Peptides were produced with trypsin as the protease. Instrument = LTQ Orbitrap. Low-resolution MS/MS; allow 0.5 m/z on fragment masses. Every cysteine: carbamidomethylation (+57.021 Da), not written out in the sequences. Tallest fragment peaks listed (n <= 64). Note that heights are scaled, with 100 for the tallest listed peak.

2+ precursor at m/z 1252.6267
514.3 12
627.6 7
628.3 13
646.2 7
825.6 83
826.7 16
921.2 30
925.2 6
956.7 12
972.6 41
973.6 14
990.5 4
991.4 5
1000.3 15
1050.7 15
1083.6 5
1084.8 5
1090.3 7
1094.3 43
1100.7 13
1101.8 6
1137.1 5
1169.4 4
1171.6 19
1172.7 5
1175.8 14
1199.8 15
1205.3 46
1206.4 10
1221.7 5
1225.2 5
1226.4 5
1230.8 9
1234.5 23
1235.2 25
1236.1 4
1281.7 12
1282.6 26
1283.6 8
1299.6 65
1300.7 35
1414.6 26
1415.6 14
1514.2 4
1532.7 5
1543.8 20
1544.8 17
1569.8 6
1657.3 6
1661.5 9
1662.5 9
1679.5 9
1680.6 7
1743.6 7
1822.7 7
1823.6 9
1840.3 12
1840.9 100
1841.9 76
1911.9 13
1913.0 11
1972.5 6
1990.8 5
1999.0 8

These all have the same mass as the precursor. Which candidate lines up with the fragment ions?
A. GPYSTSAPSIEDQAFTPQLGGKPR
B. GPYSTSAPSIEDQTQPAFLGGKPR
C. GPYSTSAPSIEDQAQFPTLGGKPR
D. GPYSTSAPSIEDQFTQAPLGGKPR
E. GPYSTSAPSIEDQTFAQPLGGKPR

Chosen: C (GPYSTSAPSIEDQAQFPTLGGKPR).

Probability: 0.99
Fragment assignments:
1840.9  y17
825.6  y8
1841.9  y17 iso1
1299.6  y12
1205.3  b12
1094.3  y21^2+
972.6  y9
1300.7  y12 iso1
921.2  y17^2+
1282.6  y12-NH3
1414.6  y13
1543.8  y14
1171.6  y11
1544.8  y14 iso1
826.7  y8 iso1
1000.3  y19^2+
1050.7  y20^2+
973.6  y9 iso1
1175.8  y22^2+
1415.6  y13 iso1
1911.9  y18
1100.7  y10
1281.7  y12-H2O
956.7  y18^2+
514.3  y5
1913.0  y18 iso1
1206.4  b12 iso1
1679.5  b16
1661.5  b16-H2O
1662.5  b16-H2O iso1
1283.6  y12-NH3 iso1
1999.0  y19
1680.6  b16 iso1
646.2  b7-H2O
1090.3  b11
1822.7  y17-H2O
1101.8  y10 iso1
1990.8  b19
1532.7  b15
1083.6  y10-NH3
1172.7  y11 iso1